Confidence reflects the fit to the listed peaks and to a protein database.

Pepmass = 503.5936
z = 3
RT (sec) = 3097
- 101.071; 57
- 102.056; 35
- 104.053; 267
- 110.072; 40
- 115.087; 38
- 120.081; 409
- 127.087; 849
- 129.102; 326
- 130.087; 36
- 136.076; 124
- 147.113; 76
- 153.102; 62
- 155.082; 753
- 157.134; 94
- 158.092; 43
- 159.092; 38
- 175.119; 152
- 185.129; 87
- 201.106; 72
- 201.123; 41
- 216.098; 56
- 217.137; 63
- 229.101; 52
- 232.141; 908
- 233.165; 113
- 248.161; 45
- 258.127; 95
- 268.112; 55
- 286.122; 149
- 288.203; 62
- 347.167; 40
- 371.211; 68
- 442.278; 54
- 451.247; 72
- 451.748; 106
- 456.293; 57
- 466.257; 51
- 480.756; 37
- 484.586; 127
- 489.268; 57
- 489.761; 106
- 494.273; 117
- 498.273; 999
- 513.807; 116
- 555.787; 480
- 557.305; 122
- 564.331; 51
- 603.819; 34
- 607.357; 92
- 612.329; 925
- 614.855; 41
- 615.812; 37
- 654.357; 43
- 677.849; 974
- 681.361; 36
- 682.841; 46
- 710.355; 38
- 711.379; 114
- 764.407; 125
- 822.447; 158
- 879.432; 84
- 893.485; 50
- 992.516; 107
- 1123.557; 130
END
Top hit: GPMLDQRGPPLDGR (99%)
Modifications: none; Monoisotopic mass: 1507.7565 Da; Source protein: Cleavage stimulation factor subunit 2 (CSTF2, P33240); Residues: 389-402; Residues the ladder does not order: Q6-R7, P10-L11
Marked peaks: 101.071 [imm Q]; 104.053 [imm M]; 127.087 [a2]; 155.082 [b2]; 158.092 [y1-NH3]; 175.119 [y1]; 201.106 [int(PM-CO)]; 229.101 [int(PM)]; 232.141 [y2]; 258.127 [a3]; 268.112 [b3-H2O]; 286.122 [b3]; 347.167 [y3]; 484.586 [y13+++]; 489.268 [y9-H2O++]; 489.761 [y9-NH3++]; 498.273 [y9++]; 555.787 [y10++]; 557.305 [y5]; 603.819 [y11-NH3++]; 612.329 [y11++]; 654.357 [y6]; 677.849 [y12++]; 711.379 [y7]

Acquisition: Sample from Homo sapiens. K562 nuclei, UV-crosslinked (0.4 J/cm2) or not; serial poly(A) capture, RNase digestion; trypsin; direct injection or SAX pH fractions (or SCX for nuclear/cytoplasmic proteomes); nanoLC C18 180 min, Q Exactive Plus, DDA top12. Sample details: strain: K562; material: nuclear fraction; extract: total protein; method: nanoLC-MS/MS Q Exactive Plus, data-dependent. The digest was prepared with trypsin. The spectra were recorded with HCD fragmentation.